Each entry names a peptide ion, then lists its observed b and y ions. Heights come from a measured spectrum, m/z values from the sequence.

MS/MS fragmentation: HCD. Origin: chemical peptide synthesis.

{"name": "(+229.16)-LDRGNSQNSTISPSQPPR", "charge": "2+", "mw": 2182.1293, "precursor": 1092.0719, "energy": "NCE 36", "mz_array": [175.119, 369.224, 458.281, 497.283, 614.382, 651.834, 681.368, 751.892, 768.400, 863.435, 907.963, 920.948, 1005.016, 1069.564, 1183.607, 1311.665, 1398.697, 1502.776, 1569.762, 1814.919], "intensity_array": [31.0, 49.0, 25.0, 7.0, 11.0, 9.0, 20.0, 12.0, 16.0, 100.0, 13.0, 6.0, 14.0, 16.0, 11.0, 8.0, 14.0, 10.0, 16.0, 13.0], "label": ["y1", "y3", "b2", "y4", "b3", "b10²⁺", "y6", "b12²⁺", "y7", "y16²⁺", "b15²⁺", "y17²⁺", "b17²⁺", "y10", "y11", "y12", "y13", "b12", "y15", "b15"]}

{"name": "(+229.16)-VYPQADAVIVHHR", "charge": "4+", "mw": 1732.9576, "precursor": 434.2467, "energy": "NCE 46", "mz_array": [175.119, 225.122, 274.656, 312.178, 329.239, 331.198, 449.237, 492.302, 548.305, 661.389, 760.458, 831.495, 946.522], "intensity_array": [38.0, 8.0, 2.0, 17.0, 100.0, 1.0, 20.0, 76.0, 21.0, 17.0, 4.0, 3.0, 1.0], "label": ["y1", "y3²⁺", "y4²⁺", "y2", "b1", "y5²⁺", "y3", "b2", "y4", "y5", "y6", "y7", "y8"]}

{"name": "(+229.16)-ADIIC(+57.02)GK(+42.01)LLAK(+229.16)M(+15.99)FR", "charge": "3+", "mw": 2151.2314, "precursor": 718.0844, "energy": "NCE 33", "mz_array": [175.119, 301.207, 322.187, 413.744, 416.234, 469.223, 505.805, 515.284, 529.318, 562.347, 571.826, 628.368, 642.402, 647.399, 675.910, 755.925, 812.467, 826.481, 842.515, 859.455, 869.009, 897.518, 916.033, 989.567, 1010.602, 1029.560, 1326.765], "intensity_array": [39.0, 25.0, 13.0, 3.0, 100.0, 7.0, 10.0, 40.0, 33.0, 9.0, 11.0, 7.0, 38.0, 3.0, 9.0, 9.0, 11.0, 4.0, 19.0, 10.0, 29.0, 7.0, 6.0, 14.0, 5.0, 23.0, 5.0], "label": ["y1", "b1", "y2", "y4²⁺", "b2", "y3", "y6²⁺", "b7²⁺", "b3", "y7²⁺", "b8²⁺", "b9²⁺", "b4", "y8²⁺", "y9²⁺", "y10²⁺", "y11²⁺", "y4", "b11²⁺", "b6", "y12²⁺", "y5", "b12²⁺", "b13²⁺", "y6", "b7", "b10"]}

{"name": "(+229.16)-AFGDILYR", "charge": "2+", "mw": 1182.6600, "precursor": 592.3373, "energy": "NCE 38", "mz_array": [175.119, 301.207, 338.182, 448.276, 451.266, 505.297, 564.350, 620.324, 679.377, 733.408, 736.399, 846.492, 883.467, 1009.556], "intensity_array": [76.0, 28.0, 8.0, 8.0, 6.0, 4.0, 77.0, 100.0, 2.0, 38.0, 5.0, 24.0, 11.0, 6.0], "label": ["y1", "b1", "y2", "b2", "y3", "b3", "y4", "b4", "y5", "b5", "y6", "b6", "y7", "b7"]}

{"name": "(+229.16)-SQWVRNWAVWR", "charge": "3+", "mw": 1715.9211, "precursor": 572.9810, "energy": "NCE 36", "mz_array": [175.119, 317.202, 361.198, 443.758, 445.261, 460.267, 494.267, 500.780, 531.304, 543.801, 593.820, 629.338, 631.340, 636.841, 678.872, 700.870, 717.383, 730.409, 831.426, 886.510, 1356.737], "intensity_array": [90.0, 9.0, 17.0, 18.0, 48.0, 19.0, 6.0, 15.0, 36.0, 7.0, 27.0, 100.0, 50.0, 8.0, 84.0, 9.0, 27.0, 20.0, 48.0, 3.0, 6.0], "label": ["y1", "b1", "y2", "b5²⁺", "b2", "y3", "y7²⁺", "b6²⁺", "y4", "y8²⁺", "b7²⁺", "b8²⁺", "b3", "y9²⁺", "b9²⁺", "y10²⁺", "y5", "b4", "y6", "b5", "b9"]}

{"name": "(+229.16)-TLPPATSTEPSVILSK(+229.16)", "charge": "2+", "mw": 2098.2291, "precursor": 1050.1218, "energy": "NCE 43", "mz_array": [331.218, 376.276, 444.302, 463.308, 541.355, 576.392, 689.476, 709.445, 788.544, 810.492, 828.474, 875.576, 972.629, 1101.672, 1127.615, 1202.719, 1289.751, 1390.799], "intensity_array": [100.0, 16.0, 48.0, 24.0, 3.0, 22.0, 13.0, 4.0, 3.0, 3.0, 2.0, 2.0, 21.0, 2.0, 2.0, 2.0, 1.0, 1.0], "label": ["b1", "y1", "b2", "y2", "b3", "y3", "y4", "b5", "y5", "b6", "y14²⁺", "y6", "y7", "y8", "b9", "y9", "y10", "y11"]}

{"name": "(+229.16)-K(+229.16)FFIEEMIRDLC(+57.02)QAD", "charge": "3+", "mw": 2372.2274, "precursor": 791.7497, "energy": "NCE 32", "mz_array": [134.045, 205.082, 294.218, 333.140, 367.752, 441.286, 493.171, 497.828, 562.349, 587.428, 606.255, 626.871, 692.391, 734.497, 748.933, 826.984, 877.383, 881.565, 884.497, 941.039, 990.467, 1021.054, 1085.084, 1121.508, 1250.550, 1379.593, 1492.677], "intensity_array": [24.5, 28.3, 24.5, 9.4, 32.1, 100.0, 11.3, 50.9, 71.7, 9.4, 1.9, 66.0, 45.3, 3.8, 22.6, 9.4, 17.0, 7.5, 28.3, 20.7, 11.3, 28.3, 35.8, 15.1, 13.2, 17.0, 9.4], "label": ["y1", "y2", "b1²⁺", "y3", "b2²⁺", "b3²⁺", "y4", "b4²⁺", "b5²⁺", "b1", "y5", "b6²⁺", "b7²⁺", "b2", "b8²⁺", "b9²⁺", "y7", "b3", "b10²⁺", "b11²⁺", "y8", "b12²⁺", "b13²⁺", "y9", "y10", "y11", "y12"]}

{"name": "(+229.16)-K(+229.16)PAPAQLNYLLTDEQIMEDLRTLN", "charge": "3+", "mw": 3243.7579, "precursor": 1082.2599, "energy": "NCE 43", "mz_array": [133.061, 294.218, 342.744, 378.263, 426.789, 462.308, 503.294, 526.337, 582.879, 587.428, 616.378, 639.900, 684.481, 721.432, 731.405, 755.518, 777.974, 860.447, 923.608, 991.488, 1051.666, 1104.572, 1164.750, 1232.630, 1278.793, 1361.673, 1577.748], "intensity_array": [2.0, 7.0, 2.0, 24.0, 3.0, 31.0, 2.0, 100.0, 42.0, 56.0, 32.0, 91.0, 4.0, 17.0, 6.0, 16.0, 5.0, 2.0, 9.0, 6.0, 11.0, 2.0, 3.0, 3.0, 4.0, 4.0, 2.0], "label": ["y1", "b1²⁺", "b2²⁺", "b3²⁺", "b4²⁺", "b5²⁺", "y4", "b6²⁺", "b7²⁺", "b1", "y5", "b8²⁺", "b2", "b9²⁺", "y6", "b3", "b10²⁺", "y7", "b5", "y8", "b6", "y9", "b7", "y10", "b8", "y11", "y13"]}

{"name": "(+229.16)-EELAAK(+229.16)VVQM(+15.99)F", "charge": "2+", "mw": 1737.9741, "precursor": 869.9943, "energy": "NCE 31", "mz_array": [166.086, 313.122, 359.213, 441.180, 488.255, 540.249, 550.839, 600.374, 601.339, 639.317, 649.908, 672.377, 713.937, 743.414, 787.455, 996.575, 1067.612, 1100.672, 1138.649, 1199.740, 1251.733, 1298.808, 1380.776, 1426.867], "intensity_array": [3.0, 6.0, 17.0, 4.0, 30.0, 1.0, 36.0, 63.0, 20.0, 1.0, 84.0, 19.0, 100.0, 14.0, 19.0, 4.0, 4.0, 9.0, 5.0, 10.0, 3.0, 9.0, 3.0, 2.0], "label": ["y1", "y2", "b1", "y3", "b2", "y4", "b6²⁺", "b7²⁺", "b3", "y5", "b8²⁺", "b4", "b9²⁺", "b5", "b10²⁺", "y6", "y7", "b6", "y8", "b7", "y9", "b8", "y10", "b9"]}